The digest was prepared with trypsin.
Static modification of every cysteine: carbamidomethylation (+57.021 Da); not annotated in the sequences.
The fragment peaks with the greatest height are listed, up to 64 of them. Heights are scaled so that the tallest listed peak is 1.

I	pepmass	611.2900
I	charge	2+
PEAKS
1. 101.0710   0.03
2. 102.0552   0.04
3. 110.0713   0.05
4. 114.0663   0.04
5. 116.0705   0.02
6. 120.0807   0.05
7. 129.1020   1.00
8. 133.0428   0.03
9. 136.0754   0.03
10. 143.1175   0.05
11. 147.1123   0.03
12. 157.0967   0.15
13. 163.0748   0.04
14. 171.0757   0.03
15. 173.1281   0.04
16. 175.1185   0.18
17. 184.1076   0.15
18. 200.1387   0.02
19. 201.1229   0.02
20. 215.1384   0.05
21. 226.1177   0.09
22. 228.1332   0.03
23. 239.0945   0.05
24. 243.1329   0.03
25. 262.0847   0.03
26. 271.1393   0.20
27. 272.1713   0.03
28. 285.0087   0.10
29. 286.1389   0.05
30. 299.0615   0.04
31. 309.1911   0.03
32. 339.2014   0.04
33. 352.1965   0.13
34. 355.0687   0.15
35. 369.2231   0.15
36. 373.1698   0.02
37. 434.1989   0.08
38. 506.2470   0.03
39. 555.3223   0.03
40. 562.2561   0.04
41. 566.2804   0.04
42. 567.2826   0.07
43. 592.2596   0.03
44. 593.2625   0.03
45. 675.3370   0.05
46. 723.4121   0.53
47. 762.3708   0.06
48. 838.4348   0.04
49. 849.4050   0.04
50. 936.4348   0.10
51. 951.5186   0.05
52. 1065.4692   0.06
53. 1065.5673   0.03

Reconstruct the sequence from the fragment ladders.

Charge 2+ and m/z 611.2900 put the neutral mass of the precursor at 1220.565 Da.

Reading the y ions from the C-terminus, with water plus a proton (19.018) as the start:
y1 175.1185: +156.1007 = R
y? 434.1989: +259.0804 = perhaps C(+57.02) + V, or M + Q (order unknown)
y? 562.2561: +128.0572 = Q
y? 675.3370: +113.0809 = L/I
y? 762.3708: +87.0338 = S
y? 849.4050: +87.0342 = S
y? 936.4348: +87.0298 = S
y? 1065.4692: +129.0344 = E
Last y ion to whole peptide (MH+): 156.10 = perhaps R, or G + V (order unknown)

From a start of one proton (1.007), the b ions read from the N-terminal end:
b? 157.0967: +156.0894 = perhaps R, or G + V (order unknown)
b? 286.1389: +129.0422 = E
b? 373.1698: +87.0309 = S

Partial sequence: [gap 156.0894]ESSSLQ[gap 259.0804]R. L is written for L/I.

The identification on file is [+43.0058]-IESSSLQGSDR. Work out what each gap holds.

- [+43.0058]-I: calculated 156.090, observed 156.0894
- GSD: calculated 259.080, observed 259.0804
Whole peptide: calculated 1220.563 Da, measured 1220.565.

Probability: 90%
Annotated peaks:
Imm-Q 101.0710
Imm-E 102.0552
a1 129.1020
b1 157.0967
SL-CO internal 173.1281
y1 175.1185
SL internal 201.1229
b2 286.1389
b3 373.1698
y4 434.1989
y5 562.2561
y6 675.3370
y7 762.3708
y8 849.4050
y9 936.4348
y10 1065.4692